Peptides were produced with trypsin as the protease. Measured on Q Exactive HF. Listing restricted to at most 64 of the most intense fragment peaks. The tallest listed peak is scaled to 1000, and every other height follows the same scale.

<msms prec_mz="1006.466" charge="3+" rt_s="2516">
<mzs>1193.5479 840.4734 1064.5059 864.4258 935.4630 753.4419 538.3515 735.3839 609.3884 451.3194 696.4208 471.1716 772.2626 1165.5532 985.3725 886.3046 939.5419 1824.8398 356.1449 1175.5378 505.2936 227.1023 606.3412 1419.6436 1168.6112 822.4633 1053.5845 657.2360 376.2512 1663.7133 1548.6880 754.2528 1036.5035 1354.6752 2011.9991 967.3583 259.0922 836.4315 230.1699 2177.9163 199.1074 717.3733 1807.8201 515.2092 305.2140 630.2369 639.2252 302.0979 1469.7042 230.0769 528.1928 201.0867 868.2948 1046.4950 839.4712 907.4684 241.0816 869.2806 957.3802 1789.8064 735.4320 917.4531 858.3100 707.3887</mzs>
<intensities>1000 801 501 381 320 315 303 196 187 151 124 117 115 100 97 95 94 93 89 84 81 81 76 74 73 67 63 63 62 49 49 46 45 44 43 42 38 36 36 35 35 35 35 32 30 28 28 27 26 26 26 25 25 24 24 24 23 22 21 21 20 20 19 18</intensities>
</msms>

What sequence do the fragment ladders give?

From precursor m/z 1006.466 and charge 3+, the neutral mass comes to 3016.376 Da.

Beginning at water plus a proton (19.018), read the y ions from the C-terminus:
y1 451.3194: +432.3016 = K(+304.21)
y2 538.3515: +87.0321 = S
y3 609.3884: +71.0369 = A
y4 696.4208: +87.0324 = S
y5 753.4419: +57.0211 = G
y6 840.4734: +87.0315 = S
y7 939.5419: +99.0685 = V
y8 1053.5845: +114.0426 = N
y9 1168.6112: +115.0267 = D
y? 1354.6752: +186.0640 = maybe W, or A + D, or E + G; order not shown
y? 1469.7042: +115.0290 = D
y? 1824.8398: +355.1356 = a stretch that the mass alone does not identify
Delta mass, final y ion to intact peptide (MH+): 1192.54 = a stretch that the mass alone does not identify

For the b series, read from the N-terminus and start from a proton (1.007):
b1 376.2512: +375.2439 = A with the terminal +304.21
b2 505.2936: +129.0424 = E
b3 606.3412: +101.0476 = T
b4 735.3839: +129.0427 = E
b5 864.4258: +129.0419 = E
b6 935.4630: +71.0372 = A
b7 1064.5059: +129.0429 = E
b8 1193.5479: +129.0420 = E
b10 1419.6436: +226.0957 = maybe E + P; order not shown
b11 1548.6880: +129.0444 = E
b12 1663.7133: +115.0253 = D
b? 2177.9163: +514.2030 = a stretch that the mass alone does not identify

Partial sequence: [+304.2071]-AETEEAEE{226.0957}ED{186.0640}DNVSGSASK[+304.2071].

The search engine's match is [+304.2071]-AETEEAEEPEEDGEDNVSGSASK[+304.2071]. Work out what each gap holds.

PE weighs 226.095, for the gap of 226.0957.
GE weighs 186.064, for the gap of 186.0640.
The whole peptide comes to 3016.377 Da, against 3016.376 measured.

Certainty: 0.99
Assigned peaks: y1 at 451.32, y2 at 538.35, y3 at 609.39, y4 at 696.42, y5 at 753.44, y6 at 840.47, y7 at 939.54, y8 at 1053.58, y9 at 1168.61, y11 at 1354.68, y12 at 1469.70, y15 at 1824.84, b1 at 376.25, b2 at 505.29, b3 at 606.34, b4 at 735.38, b5 at 864.43, b6 at 935.46, b7 at 1064.51, b8 at 1193.55, b10 at 1419.64, b11 at 1548.69, b12 at 1663.71, b17 at 2177.92, y5-18 at 735.43, y6-18 at 822.46, y15-17 at 1807.82, b4-18 at 717.37, b6-18 at 917.45, b7-18 at 1046.50, b8-18 at 1175.54, a4 at 707.39, a5 at 836.43, a6 at 907.47, a7 at 1036.50, a8 at 1165.55, int EP-28 at 199.11, int EA at 201.09, int EP at 227.10, int DN at 230.08, int EE-18 at 241.08, int EE at 259.09, int EDG at 302.10, int EEP at 356.14, int PEED at 471.17, int PEEDG at 528.19, int PEEDGE at 657.24, intact tag at 305.21